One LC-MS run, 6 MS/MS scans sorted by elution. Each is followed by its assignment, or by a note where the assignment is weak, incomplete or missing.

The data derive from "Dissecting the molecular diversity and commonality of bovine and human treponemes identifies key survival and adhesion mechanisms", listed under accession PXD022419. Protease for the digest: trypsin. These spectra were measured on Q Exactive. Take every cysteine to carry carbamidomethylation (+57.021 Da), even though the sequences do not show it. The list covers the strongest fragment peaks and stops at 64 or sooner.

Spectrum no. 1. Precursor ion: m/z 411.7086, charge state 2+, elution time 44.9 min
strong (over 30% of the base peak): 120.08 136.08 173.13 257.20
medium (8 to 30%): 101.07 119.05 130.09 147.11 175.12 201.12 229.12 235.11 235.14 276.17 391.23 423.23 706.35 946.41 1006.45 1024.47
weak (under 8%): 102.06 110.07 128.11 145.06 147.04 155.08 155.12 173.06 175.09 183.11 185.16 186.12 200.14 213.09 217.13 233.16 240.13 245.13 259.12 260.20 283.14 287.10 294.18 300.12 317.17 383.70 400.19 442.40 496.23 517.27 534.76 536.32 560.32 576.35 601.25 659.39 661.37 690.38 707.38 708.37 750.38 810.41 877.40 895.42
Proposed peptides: {"N[+0.9840]GNLFTR": "strong"}
Mods: deamidation on N1; Calculated mass: 821.4032 Da; Precursor mass error: -0.6 ppm; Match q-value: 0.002; From protein: Queuine tRNA-ribosyltransferase (tgt, A0AA87NPG4)
Ions assigned: F immonium at 120.08; a2 at 145.06; b2 at 173.06; y1 at 175.12; y2 at 276.17; b3 at 287.10; y5-17^2+ at 317.17; b4 at 400.19; y3 at 423.23; y4 at 536.32; y6 at 707.38

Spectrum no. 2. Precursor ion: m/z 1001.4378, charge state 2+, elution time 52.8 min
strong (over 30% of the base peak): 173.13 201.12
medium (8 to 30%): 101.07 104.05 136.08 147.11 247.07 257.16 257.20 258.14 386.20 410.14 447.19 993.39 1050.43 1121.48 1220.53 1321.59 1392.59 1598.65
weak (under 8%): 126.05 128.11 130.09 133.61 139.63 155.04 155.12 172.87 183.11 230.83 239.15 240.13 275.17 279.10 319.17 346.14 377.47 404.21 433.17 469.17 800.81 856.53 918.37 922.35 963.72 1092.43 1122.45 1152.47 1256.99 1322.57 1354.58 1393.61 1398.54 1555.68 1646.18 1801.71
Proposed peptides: {"TVMDYATVAGSTYTDEQK with a sodium ion in place of a proton (+21.982 Da) (unlocalised)": "strong"}
From protein: Flagellar filament outer layer protein (HMPREF9195_02104, A0AA87TE87)
Ions assigned: Q immonium at 101.07; M immonium at 104.05; y1-17 at 130.09; Y immonium at 136.08; y1 at 147.11; a2 at 173.13; b2-18 at 183.11; b2 at 201.12; internal MD at 247.07; y2-18 at 257.16; y2-17 at 258.14; y2 at 275.17; internal DY at 279.10; internal VMD at 346.14; y3-18 at 386.20; y3 at 404.21; internal MDY at 410.14; b4 at 447.19; y9 at 1050.43; y10 at 1121.48; y11 at 1220.53; y12 at 1321.59; y14 at 1555.68; b15 at 1598.65

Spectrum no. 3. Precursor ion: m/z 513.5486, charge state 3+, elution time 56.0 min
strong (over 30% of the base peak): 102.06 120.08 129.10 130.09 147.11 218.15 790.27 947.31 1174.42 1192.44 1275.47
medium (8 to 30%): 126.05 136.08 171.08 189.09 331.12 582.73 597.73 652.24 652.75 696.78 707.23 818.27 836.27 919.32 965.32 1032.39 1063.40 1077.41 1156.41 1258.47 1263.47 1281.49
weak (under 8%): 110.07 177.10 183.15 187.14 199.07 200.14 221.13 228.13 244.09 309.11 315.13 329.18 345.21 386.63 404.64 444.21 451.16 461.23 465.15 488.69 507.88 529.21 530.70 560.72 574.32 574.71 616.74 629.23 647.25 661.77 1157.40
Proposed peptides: {"ESGFTFEELNEAK with a calcium ion in place of two protons (+37.947 Da); the site is not settled": "strong"}
From protein: Glutamate dehydrogenase (HMPREF9195_02299, A0AA87NKC4)
Ions assigned: E immonium at 102.06; F immonium at 120.08; y1-18 at 129.10; y1-17 at 130.09; y1 at 147.11; y2-18 at 200.14; y2 at 218.15; internal LN at 228.13; internal NE at 244.09; internal NEA at 315.13; y3-18 at 329.18; y4-17 at 444.21; y4 at 461.23; y5 at 574.32; b6 at 707.23; b7-18 at 818.27; b7 at 836.27; b8-18 at 947.31; b8 at 965.32; b10-18 at 1174.42; b10 at 1192.44

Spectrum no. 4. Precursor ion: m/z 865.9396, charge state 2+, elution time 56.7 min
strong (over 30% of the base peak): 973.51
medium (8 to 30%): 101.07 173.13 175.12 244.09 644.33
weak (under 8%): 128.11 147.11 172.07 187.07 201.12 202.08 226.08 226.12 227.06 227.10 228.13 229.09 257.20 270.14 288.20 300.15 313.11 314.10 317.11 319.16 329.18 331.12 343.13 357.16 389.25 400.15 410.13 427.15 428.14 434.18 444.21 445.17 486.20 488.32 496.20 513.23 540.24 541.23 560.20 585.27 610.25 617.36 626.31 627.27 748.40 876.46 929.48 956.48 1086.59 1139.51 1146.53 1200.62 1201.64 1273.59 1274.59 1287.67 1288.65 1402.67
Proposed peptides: {"SIQDSNIPQMEVTLR": "very strong"}
Mods: none; Calculated mass: 1729.8669 Da; Precursor mass error: -1.3 ppm; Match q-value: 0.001; From protein: Glutaconyl-CoA decarboxylase subunit alpha (HMPREF9195_01433, A0AA87TER5); Peptide ends: one end was not made by the enzyme
Ions assigned: Q immonium at 101.07; a2 at 173.13; y1 at 175.12; b2 at 201.12; internal SN at 202.08; internal PQ at 226.12; internal NI at 228.13; internal QD at 244.09; y2 at 288.20; internal QDS-18 at 313.11; internal DSN at 317.11; b3 at 329.18; internal QDS at 331.12; internal PQM at 357.16; y3 at 389.25; b4 at 444.21; internal QDSN at 445.17; internal PQME at 486.20; y4 at 488.32; b5-18 at 513.23; internal PQMEV at 585.27; y5 at 617.36; b6-18 at 627.27; y6 at 748.40; y7 at 876.46; y8-17 at 956.48; y8 at 973.51; y9 at 1086.59; y11 at 1287.67

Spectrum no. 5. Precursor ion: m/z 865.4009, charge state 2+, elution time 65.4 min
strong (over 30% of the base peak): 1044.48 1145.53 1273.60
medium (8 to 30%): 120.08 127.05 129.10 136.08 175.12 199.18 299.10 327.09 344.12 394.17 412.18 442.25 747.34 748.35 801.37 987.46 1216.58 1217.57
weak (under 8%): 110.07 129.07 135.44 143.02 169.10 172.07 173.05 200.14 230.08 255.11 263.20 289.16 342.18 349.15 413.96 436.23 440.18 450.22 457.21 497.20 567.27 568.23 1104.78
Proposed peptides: {"S[+27.9949]GGNLGATGSVAYMFNR": "moderate", "[+27.9949]-SGGNLGATGSVAYMFNR": "very weak"}
From protein: Probable transcriptional regulatory protein TPE_1811 (TPE_1811, S5ZVG9)
Ions assigned under the best match: F immonium at 120.08; internal GA at 129.07; Y immonium at 136.08; internal GN at 172.07; b2 at 173.05; y1 at 175.12; b3 at 230.08; y2 at 289.16; b4-17 at 327.09; internal GGNL at 342.18; b4 at 344.12; y3 at 436.23; b5-17 at 440.18; b5 at 457.21; b6-17 at 497.20; y4 at 567.27; b7-17 at 568.23; y6 at 801.37; y8 at 987.46; y9 at 1044.48; y10 at 1145.53; y11 at 1216.58; y12 at 1273.60

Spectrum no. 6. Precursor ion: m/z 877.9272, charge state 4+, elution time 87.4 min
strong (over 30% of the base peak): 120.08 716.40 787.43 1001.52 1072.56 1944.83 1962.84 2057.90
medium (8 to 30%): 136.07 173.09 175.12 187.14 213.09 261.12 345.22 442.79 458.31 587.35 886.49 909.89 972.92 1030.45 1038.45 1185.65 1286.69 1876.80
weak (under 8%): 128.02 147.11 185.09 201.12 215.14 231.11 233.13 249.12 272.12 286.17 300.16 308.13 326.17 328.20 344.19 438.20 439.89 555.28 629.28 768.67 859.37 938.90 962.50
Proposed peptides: {"N[+0.9840]GVTTVFDHHASYGETTGSLFTLADVAEELGLR": "strong"}
Mods: deamidation on N1; Calculated mass: 3507.6794 Da; Precursor mass error: +0.1 ppm; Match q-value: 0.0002; From protein: Selenium metabolism protein SsnA (HMPREF9195_02063, A0AA87NQC9)
Ions assigned: F immonium at 120.08; Y immonium at 136.07; y1 at 175.12; internal TL-28 at 187.14; internal VT at 201.12; internal TL at 215.14; internal FT-18 at 231.11; internal FT at 249.12; b3 at 272.12; internal TLA at 286.17; y3-17 at 328.20; y3 at 345.22; y4 at 458.31; b6-18 at 555.28; y5 at 587.35; y6 at 716.40; y7 at 787.43; b16^2+ at 859.37; y8 at 886.49; b17^2+ at 909.89; b19-18^2+ at 972.92; y9 at 1001.52; b20^2+ at 1038.45; y10 at 1072.56; y11 at 1185.65; y12 at 1286.69; b19-18 at 1944.83; b19 at 1962.84; b20-18 at 2057.90